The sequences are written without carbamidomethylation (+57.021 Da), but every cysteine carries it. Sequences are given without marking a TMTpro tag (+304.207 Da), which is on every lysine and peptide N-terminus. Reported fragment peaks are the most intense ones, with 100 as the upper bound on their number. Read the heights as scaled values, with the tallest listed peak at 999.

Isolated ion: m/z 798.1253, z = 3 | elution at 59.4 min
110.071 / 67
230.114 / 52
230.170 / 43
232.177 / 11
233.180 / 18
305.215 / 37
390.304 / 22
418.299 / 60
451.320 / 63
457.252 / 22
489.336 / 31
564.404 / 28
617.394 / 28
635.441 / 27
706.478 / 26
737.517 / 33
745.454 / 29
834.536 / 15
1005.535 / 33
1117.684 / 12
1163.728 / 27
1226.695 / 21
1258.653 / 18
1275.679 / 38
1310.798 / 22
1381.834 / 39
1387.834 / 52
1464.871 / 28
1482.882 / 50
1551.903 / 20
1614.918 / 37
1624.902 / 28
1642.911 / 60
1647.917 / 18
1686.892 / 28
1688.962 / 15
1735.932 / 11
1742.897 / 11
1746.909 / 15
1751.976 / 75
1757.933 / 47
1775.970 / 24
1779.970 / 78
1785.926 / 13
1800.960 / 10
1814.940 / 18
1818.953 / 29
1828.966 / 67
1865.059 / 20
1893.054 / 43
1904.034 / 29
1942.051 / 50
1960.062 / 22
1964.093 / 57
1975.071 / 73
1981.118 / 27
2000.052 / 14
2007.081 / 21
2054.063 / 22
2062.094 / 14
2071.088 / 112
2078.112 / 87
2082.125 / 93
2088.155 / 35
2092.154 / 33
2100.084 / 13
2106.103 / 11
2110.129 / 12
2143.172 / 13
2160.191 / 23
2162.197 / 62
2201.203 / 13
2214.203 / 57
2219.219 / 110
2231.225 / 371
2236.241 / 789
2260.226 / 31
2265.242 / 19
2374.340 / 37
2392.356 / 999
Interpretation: LAQQMENRPSVQAALK
P(correct): 0.99
Mods: only the fixed ones | Chemical formula: C91[13C]14H180N26[15N]4O30S | Calculated monoisotopic mass: 2391.3553 Da | Precursor neutral mass: 2391.354 Da | Stretches of unproven order: M5-E6, N7-R8, P9-V11
Assignments: y1+ +K at 451.320 | y2+ +L at 564.404 | y3+ +A at 635.441 | y4+ +A at 706.478 | y5+ +Q at 834.536 | y8+ +PSV at 1117.684 | y10+ +NR at 1387.834 | y12+ +ME at 1647.917 | y13+ +Q at 1775.970 | y14+ +Q at 1904.034 | y15+ +A at 1975.071 | b1+ +L at 418.299 | b2+ +A at 489.336 | b3+ +Q at 617.394 | b4+ +Q at 745.454 | b6+ +ME at 1005.535 | b8+ +NR at 1275.679 | b12+ at 1686.892 | b13+ +A at 1757.933 | b14+ +A at 1828.966 | b15+ +L at 1942.051 | b8-NH3+ at 1258.653 | a1+ at 390.304 | a14+ at 1800.960 | precursor+ at 2392.356 | cleaved tag at 305.215

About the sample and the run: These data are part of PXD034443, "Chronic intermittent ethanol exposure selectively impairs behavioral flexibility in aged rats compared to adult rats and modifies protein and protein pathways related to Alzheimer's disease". The sample material stems from Rattus norvegicus. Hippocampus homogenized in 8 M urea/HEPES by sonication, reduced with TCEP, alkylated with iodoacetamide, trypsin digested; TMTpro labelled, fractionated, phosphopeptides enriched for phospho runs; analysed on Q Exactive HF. The sample: material: hippocampus; time: young adult (8 weeks old at start); tmt mix: ethanol gavage and water gavage rats; fraction: 10. Proteolysis: trypsin. Instrument | Q Exactive HF.